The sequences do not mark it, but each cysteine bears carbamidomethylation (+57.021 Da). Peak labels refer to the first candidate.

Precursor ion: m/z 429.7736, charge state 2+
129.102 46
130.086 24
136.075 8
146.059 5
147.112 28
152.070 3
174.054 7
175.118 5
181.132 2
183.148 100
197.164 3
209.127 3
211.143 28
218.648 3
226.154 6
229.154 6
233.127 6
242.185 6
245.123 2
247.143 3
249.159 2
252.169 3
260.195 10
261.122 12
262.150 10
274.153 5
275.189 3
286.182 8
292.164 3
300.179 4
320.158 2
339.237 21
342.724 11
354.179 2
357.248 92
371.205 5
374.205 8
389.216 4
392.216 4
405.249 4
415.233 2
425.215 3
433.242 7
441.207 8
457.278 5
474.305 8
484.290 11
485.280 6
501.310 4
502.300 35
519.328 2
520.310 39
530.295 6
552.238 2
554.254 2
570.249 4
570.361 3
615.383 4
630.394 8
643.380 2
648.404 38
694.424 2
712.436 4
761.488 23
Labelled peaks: a2 183.148; y3 357.248; y1-H2O 129.102; y4 520.310; y5 648.404; b4 502.300; y1 147.112; b2 211.143; y1-NH3 130.086; y6 761.488; b3 339.237; YP internal 261.122; b4-H2O 484.290; y2 260.195; YPL internal 374.205; a4 474.305; Imm-Y 136.075; y2-H2O 242.185; YP-CO internal 233.127; b5++ 300.179; b6 712.436; KYP internal 389.216; IKY internal 405.249; KY internal 292.164; b6-H2O 694.424
Peptide matches:
- PIKYPLK: 99%
Modified residues: none
Calculated mass: 857.5375 Da
Mass error: -5.6 ppm
Explained intensity: 77%
Bond coverage: 6 of 6
Source protein: Isoleucine--tRNA ligase, cytoplasmic (IARS1, P41252)
Organism: Homo sapiens
Precursor neutral mass: 857.533 Da
Order taken from the database: none

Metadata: The origin of the sample is Homo sapiens. The technique used to fragment the peptides was HCD.